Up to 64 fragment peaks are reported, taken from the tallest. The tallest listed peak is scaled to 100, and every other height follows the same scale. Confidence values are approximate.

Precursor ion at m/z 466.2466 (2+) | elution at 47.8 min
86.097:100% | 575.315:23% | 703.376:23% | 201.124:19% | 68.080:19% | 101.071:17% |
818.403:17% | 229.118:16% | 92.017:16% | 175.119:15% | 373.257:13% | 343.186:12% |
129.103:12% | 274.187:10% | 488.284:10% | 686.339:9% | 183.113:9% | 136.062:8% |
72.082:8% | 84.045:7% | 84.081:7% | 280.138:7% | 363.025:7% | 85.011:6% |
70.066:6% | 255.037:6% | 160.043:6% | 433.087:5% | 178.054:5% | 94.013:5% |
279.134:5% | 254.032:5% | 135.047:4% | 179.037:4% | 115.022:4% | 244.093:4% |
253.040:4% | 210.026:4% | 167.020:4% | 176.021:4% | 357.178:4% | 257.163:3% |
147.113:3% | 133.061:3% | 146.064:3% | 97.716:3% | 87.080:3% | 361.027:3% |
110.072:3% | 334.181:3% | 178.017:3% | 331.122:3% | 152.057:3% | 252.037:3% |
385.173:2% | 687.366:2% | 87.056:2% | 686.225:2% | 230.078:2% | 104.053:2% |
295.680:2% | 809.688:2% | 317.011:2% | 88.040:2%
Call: LDQSDVVR (confident)
Chemical formula: C38H66N12O15
Calculated mass: 930.4771 Da
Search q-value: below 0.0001
Protein match: PhoH-like protein (ybeZ, W8UXD9)
Protein's organism: Staphylococcus aureus
Residues whose order the peaks leave open: none
Fragment assignments:
86.097:100% L/I immonium | 575.315:23% y5 | 703.376:23% y6 | 201.124:19% a2 | 68.080:19% ? | 101.071:17% Q immonium |
818.403:17% y7 | 229.118:16% b2 | 92.017:16% ? | 175.119:15% y1 | 373.257:13% y3 | 343.186:12% y6-H2O^2 |
129.103:12% ? | 274.187:10% y2 | 488.284:10% y4 | 686.339:9% ? | 183.113:9% ? | 136.062:8% ? |
72.082:8% V immonium | 84.045:7% Q-NH3 immonium | 84.081:7% ? | 280.138:7% ? | 363.025:7% ? | 85.011:6% ? |
70.066:6% ? | 255.037:6% ? | 160.043:6% ? | 433.087:5% ? | 178.054:5% ? | 94.013:5% ? |
279.134:5% ? | 254.032:5% ? | 135.047:4% ? | 179.037:4% ? | 115.022:4% ? | 244.093:4% internal DQ |
253.040:4% ? | 210.026:4% ? | 167.020:4% ? | 176.021:4% ? | 357.178:4% b3 | 257.163:3% y2-NH3 |
147.113:3% ? | 133.061:3% ? | 146.064:3% ? | 97.716:3% ? | 87.080:3% ? | 361.027:3% ? |
110.072:3% ? | 334.181:3% ? | 178.017:3% ? | 331.122:3% ? | 152.057:3% ? | 252.037:3% ? |
385.173:2% ? | 687.366:2% ? | 87.056:2% ? | 686.225:2% ? | 230.078:2% ? | 104.053:2% ? |
295.680:2% ? | 809.688:2% ? | 317.011:2% ? | 88.040:2% D immonium

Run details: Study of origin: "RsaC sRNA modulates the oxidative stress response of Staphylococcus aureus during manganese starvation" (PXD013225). The sample was prepared from Staphylococcus aureus. Recorded for this sample: material: cytoplasmic proteins; method: label-free nanoLC-MS/MS. The peptides come from proteins digested with trypsin.